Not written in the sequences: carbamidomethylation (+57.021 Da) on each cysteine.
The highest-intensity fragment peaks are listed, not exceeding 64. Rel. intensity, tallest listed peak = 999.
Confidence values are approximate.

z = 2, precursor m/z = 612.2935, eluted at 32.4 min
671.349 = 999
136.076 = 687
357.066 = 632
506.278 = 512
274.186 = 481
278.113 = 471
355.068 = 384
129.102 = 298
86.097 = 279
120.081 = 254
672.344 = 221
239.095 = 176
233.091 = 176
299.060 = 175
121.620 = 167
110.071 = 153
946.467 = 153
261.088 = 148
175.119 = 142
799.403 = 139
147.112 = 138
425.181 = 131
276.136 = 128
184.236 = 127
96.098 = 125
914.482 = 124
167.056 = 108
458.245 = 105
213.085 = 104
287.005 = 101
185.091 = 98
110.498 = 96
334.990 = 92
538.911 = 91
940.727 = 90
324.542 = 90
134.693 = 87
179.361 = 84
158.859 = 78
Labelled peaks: 120.081 (imm(F)) | 136.076 (imm(Y)) | 175.119 (y1+) | 261.088 (b2-NH3+) | 274.186 (y2+) | 276.136 (int FQ) | 278.113 (b2+) | 425.181 (b3+) | 671.349 (y7+) | 799.403 (y8+) | 946.467 (y9+)
Proposed peptide: YNFQPAGGDVR
Probability: 99%
Modified residues: none
Monoisotopic mass: 1222.5731 Da
Error: -0.5 ppm
From protein: SWIRM domain-containing protein (ASPBRDRAFT_54213, A0A1L9UKW2)
Protein positions: 677-687
Organism: Aspergillus brasiliensis
Residues whose order the peaks leave open: Y1-N2, P5-D9

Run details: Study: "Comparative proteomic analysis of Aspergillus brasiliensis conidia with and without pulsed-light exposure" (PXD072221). The sample under study is from Aspergillus brasiliensis CBS 101740. Sample details: strain: CBS 101740; material: conidia; treatment: untreated control; dose: 0 J/cm2. Proteolysis: trypsin. These spectra were measured on Q Exactive HF.